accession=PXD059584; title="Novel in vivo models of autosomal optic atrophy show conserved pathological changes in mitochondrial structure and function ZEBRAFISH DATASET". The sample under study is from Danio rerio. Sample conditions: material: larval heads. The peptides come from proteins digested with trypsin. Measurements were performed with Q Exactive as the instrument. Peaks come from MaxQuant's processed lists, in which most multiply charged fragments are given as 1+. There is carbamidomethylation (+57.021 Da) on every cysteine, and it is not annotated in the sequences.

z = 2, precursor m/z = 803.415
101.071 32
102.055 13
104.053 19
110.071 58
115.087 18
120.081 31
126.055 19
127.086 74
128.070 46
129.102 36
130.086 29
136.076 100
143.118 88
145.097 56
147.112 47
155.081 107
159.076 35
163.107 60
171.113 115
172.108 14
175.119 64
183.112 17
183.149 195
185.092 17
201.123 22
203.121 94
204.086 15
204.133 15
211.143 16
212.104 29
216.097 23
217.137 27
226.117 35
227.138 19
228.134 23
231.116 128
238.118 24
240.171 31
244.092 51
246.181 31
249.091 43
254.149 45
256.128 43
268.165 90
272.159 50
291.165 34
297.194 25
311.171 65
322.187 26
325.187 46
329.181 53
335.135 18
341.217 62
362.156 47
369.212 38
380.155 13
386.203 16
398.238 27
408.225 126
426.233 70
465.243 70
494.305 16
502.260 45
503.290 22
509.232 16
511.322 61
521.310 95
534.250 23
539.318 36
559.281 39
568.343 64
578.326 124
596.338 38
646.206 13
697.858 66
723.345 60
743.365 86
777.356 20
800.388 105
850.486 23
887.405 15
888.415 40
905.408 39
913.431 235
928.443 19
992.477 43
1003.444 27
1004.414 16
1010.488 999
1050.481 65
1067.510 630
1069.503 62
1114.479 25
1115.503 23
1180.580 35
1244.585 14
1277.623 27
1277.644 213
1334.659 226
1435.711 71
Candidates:
1) GLTGPIGPP[Oxidation]GPSGP[Oxidation]NGAK, probability 0.75
Precursor neutral mass: 1604.815 Da
Assignments:
m/z 1010.49: y11+
m/z 1067.51: y12+
m/z 913.43: y10+
m/z 1334.66: y15+
m/z 1277.64: y14+
m/z 183.15: PI-CO internal
m/z 408.23: b5-H2O+
m/z 578.33: b7-H2O+
m/z 171.11: b2+
m/z 155.08: GP internal
m/z 800.39: y9+
m/z 521.31: b6-H2O+
m/z 268.17: GPI internal
m/z 143.12: a2+
m/z 743.37: y8+
m/z 127.09: GP-CO internal
m/z 1435.71: y16+
m/z 426.23: b5+
m/z 311.17: b4-H2O+
m/z 1050.48: y12-NH3+
m/z 568.34: a7+
m/z 511.32: a6+
m/z 329.18: b4+
m/z 272.16: b3+
m/z 147.11: y1+
m/z 325.19: GPIG internal
m/z 254.15: b3-H2O+
m/z 502.26: y5+
m/z 256.13: TGP internal
m/z 992.48: y11-H2O+
m/z 559.28: y6+
m/z 596.34: b7+
m/z 369.21: LTGP internal
m/z 539.32: b6+
m/z 129.10: y1-H2O+
m/z 159.08: TG internal
m/z 1180.58: y13+
m/z 130.09: y1-NH3+
m/z 398.24: a5+
m/z 238.12: TGP-H2O internal
m/z 534.25: y12++
m/z 201.12: y2-NH3+
m/z 185.09: PS internal
m/z 509.23: PP[Oxidation]GPSG internal
m/z 211.14: PI internal